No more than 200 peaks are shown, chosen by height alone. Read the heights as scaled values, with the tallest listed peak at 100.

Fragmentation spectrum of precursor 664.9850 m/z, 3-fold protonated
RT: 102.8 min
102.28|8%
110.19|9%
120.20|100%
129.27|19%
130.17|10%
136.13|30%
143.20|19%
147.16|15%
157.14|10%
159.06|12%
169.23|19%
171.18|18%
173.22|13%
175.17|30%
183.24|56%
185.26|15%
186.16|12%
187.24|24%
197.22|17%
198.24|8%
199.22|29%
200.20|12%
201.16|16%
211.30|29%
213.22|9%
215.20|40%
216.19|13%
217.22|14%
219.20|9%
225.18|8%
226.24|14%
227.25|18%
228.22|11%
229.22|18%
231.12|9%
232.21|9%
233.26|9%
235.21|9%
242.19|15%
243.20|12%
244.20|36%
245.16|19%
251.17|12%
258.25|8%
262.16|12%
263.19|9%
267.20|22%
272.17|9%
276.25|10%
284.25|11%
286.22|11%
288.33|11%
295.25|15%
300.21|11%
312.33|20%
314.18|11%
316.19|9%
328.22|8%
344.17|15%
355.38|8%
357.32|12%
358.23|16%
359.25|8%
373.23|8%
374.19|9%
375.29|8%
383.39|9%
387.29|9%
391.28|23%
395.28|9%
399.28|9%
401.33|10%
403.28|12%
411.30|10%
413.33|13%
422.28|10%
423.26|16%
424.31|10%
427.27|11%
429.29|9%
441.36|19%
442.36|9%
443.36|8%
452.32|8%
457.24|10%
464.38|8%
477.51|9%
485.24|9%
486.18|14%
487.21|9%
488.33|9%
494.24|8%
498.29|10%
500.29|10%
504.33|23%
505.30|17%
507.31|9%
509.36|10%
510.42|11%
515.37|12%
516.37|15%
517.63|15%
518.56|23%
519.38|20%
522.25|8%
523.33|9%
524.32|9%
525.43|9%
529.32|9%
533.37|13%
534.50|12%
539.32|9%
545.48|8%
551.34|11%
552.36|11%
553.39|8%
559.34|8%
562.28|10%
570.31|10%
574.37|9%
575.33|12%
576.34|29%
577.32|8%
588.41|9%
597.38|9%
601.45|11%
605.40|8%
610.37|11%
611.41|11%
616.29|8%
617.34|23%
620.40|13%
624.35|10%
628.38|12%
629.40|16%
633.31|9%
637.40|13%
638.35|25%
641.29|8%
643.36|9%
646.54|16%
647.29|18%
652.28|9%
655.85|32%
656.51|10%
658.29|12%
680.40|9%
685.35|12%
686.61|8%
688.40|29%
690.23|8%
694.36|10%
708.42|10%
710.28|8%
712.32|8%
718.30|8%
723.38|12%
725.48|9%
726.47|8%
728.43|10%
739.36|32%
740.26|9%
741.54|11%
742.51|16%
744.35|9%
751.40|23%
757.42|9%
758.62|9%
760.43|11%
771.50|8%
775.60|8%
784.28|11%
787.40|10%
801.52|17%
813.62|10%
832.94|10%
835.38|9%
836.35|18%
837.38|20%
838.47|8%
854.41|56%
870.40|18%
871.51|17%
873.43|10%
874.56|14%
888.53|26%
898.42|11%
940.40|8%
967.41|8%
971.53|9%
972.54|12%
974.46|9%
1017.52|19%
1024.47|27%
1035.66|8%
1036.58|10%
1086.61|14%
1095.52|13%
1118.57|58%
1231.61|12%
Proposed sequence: MYVDEIFAGLDYANFPK
Conf.: confident, 99%
Mods: none
Monoisotopic mass: 1991.9339 Da
Precursor neutral mass: 1991.933 Da
Residues whose order the peaks leave open: M1-E5, G9-L10, A13-N14
Peak annotations:
| m/z | ion |
|---|---|
| 147.16 | y1 |
| 244.20 | y2 |
| 391.28 | y3 |
| 576.34 | y5 |
| 739.36 | y6 |
| 854.41 | y7 |
| 1024.47 | y9 |
| 1095.52 | y10 |
| 638.35 | b5 |
| 751.40 | b6 |
| 898.42 | b7 |
| 570.31 | b10²⁺ |
| 120.20 | imm F |
| 136.13 | imm Y |
| 577.32 | y5 M+1 |
| 740.26 | y6 M+1 |

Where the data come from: The biological material was derived from Salmonella phage SPN3US. Digested with trypsin. Data were collected on Orbitrap Fusion Lumos. Expect fragment mass errors of up to 0.5 m/z.